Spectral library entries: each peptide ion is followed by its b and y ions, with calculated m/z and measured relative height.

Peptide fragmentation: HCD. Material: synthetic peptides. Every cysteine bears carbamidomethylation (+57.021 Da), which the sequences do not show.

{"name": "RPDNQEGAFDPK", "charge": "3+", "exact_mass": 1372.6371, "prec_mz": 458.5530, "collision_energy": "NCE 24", "peaks": [[147.113,9,"y1"],[242.119,9,"b4 2+"],[244.166,100,"y2"],[253.634,3,"y4 2+"],[254.161,16,"b2"],[289.153,1,"y5 2+"],[306.148,14,"b5 2+"],[317.663,2,"y6 2+"],[359.193,7,"y3"],[369.188,13,"b3"],[370.670,10,"b6 2+"],[399.180,6,"b7 2+"],[434.699,4,"b8 2+"],[483.231,27,"b4"],[506.261,26,"y4"],[577.298,13,"y5"],[611.290,48,"b5"],[634.320,95,"y6"],[740.332,8,"b6"],[763.362,18,"y7"],[797.354,7,"b7"],[868.391,7,"b8"]]}

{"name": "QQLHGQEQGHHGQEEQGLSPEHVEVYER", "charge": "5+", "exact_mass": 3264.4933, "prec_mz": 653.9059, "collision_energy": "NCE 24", "peaks": [[175.119,4,"y1"],[257.124,3,"b2"],[386.524,3,"y9 3+"],[411.199,2,"b7 2+"],[415.535,3,"y10 3+"],[453.230,1,"y11 3+"],[466.235,12,"y7 2+"],[467.225,4,"y3"],[507.267,1,"b4"],[514.923,6,"y13 3+"],[530.757,2,"y8 2+"],[532.242,4,"b14 3+"],[566.293,5,"y4"],[572.268,1,"b10 2+"],[575.256,24,"b15 3+"],[579.283,52,"y9 2+"],[617.942,13,"b16 3+"],[622.799,79,"y10 2+"],[636.949,13,"b17 3+"],[640.798,2,"b11 2+"],[669.308,3,"b12 2+"],[674.644,1,"b18 3+"],[679.341,14,"y11 2+"],[695.336,16,"y5"],[703.655,2,"b19 3+"],[707.852,100,"y12 2+"],[733.338,4,"b13 2+"],[771.881,21,"y13 2+"],[773.025,3,"y20 3+"],[794.404,10,"y6"],[797.859,5,"b14 2+"],[815.711,2,"y21 3+"],[836.402,4,"y14 2+"],[858.725,2,"y22 3+"],[862.380,14,"b15 2+"],[900.924,2,"y15 2+"],[901.411,2,"y23 3+"],[920.418,2,"y24 3+"],[926.409,2,"b16 2+"],[931.463,3,"y7"],[954.920,6,"b17 2+"],[993.464,2,"y17 2+"],[1157.559,3,"y9"],[1244.591,1,"y10"]]}

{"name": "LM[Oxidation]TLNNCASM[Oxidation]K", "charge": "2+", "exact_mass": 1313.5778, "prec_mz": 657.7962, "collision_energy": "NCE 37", "peaks": [[147.113,37,"y1"],[261.127,100,"b2"],[294.148,40,"y2"],[362.174,63,"b3"],[381.180,58,"y3"],[452.217,34,"y4"],[612.248,38,"y5"],[726.291,45,"y6"],[840.334,66,"y7"],[953.418,27,"y8"],[1054.466,50,"y9"]]}

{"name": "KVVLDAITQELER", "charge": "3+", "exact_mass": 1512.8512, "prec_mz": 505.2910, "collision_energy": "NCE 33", "peaks": [[175.119,30,"y1"],[209.126,2,"y3 2+"],[228.171,3,"b2"],[304.162,18,"y2"],[313.697,2,"b6 2+"],[327.239,8,"b3"],[337.677,4,"y5 2+"],[388.201,13,"y6 2+"],[417.246,44,"y3"],[420.763,9,"b8 2+"],[440.323,8,"b4"],[546.288,76,"y4"],[555.350,22,"b5"],[626.387,100,"b6"],[674.347,68,"y5"],[739.471,33,"b7"],[775.394,93,"y6"],[840.519,4,"b8"],[888.479,3,"y7"],[968.578,2,"b9"]]}

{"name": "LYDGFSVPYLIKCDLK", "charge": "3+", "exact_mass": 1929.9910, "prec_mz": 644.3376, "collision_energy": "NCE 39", "peaks": [[147.113,25,"y1"],[260.197,52,"y2"],[277.155,26,"b2"],[392.182,7,"b3"],[445.262,2,"y7 2+"],[526.794,5,"y8 2+"],[535.254,52,"y4"],[575.320,35,"y9 2+"],[624.855,1,"y10 2+"],[663.349,69,"y5"],[770.416,1,"y13 2+"],[776.433,41,"y6"],[889.518,36,"y7"],[1052.581,18,"y8"],[1149.634,100,"y9"],[1248.702,5,"y10"],[1335.734,5,"y11"]]}

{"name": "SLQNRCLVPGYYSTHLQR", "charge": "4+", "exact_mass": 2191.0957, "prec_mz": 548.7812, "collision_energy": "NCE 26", "peaks": [[175.119,2,"y1"],[201.123,4,"b2"],[303.178,1,"y2"],[380.182,2,"b6 2+"],[407.872,26,"y10 3+"],[416.262,2,"y3"],[436.724,8,"b7 2+"],[452.735,1,"y7 2+"],[486.258,5,"b8 2+"],[534.267,4,"y8 2+"],[553.320,3,"y4"],[562.778,6,"y9 2+"],[599.326,2,"b5"],[611.304,100,"y10 2+"],[621.981,2,"y15 3+"],[654.368,2,"y5"],[660.838,3,"y11 2+"],[664.667,8,"y16 3+"],[673.335,1,"b17 3+"],[741.400,6,"y6"],[759.357,3,"b6"],[872.441,13,"b7"],[904.464,5,"y7"],[971.509,9,"b8"],[1124.548,2,"y9"]]}

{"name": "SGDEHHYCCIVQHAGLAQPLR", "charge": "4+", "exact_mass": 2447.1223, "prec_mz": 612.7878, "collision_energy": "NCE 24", "peaks": [[145.061,12,"b2"],[175.119,16,"y1"],[193.132,4,"y3 2+"],[260.088,12,"b3"],[288.203,12,"y2"],[385.256,40,"y3"],[413.659,16,"b7 2+"],[481.780,16,"y9 2+"],[493.675,28,"b8 2+"],[513.314,28,"y4"],[541.886,100,"b13 3+"],[545.809,8,"y10 2+"],[565.565,84,"b14 3+"],[573.690,12,"b9 2+"],[584.352,40,"y5"],[584.572,48,"b15 3+"],[622.267,40,"b16 3+"],[641.654,16,"y16 3+"],[645.946,24,"b17 3+"],[663.248,12,"b6"],[679.766,20,"b11 2+"],[687.340,8,"y17 3+"],[688.632,20,"b18 3+"],[730.355,20,"y18 3+"],[731.901,32,"y13 2+"],[743.796,52,"b12 2+"],[754.457,88,"y7"],[768.697,64,"y19 3+"],[787.704,20,"y20 3+"],[811.916,24,"y14 2+"],[812.325,12,"b13 2+"],[825.494,48,"y8"],[932.896,16,"b16 2+"],[968.415,16,"b17 2+"]]}

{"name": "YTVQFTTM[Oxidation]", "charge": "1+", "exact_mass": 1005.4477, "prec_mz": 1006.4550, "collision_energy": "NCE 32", "peaks": [[166.053,65,"y1"],[265.118,55,"b2"],[267.101,100,"y2"],[364.187,6,"b3"],[368.149,32,"y3"],[492.245,44,"b4"],[515.217,28,"y4"],[639.314,14,"b5"],[643.276,11,"y5"],[740.361,5,"b6"]]}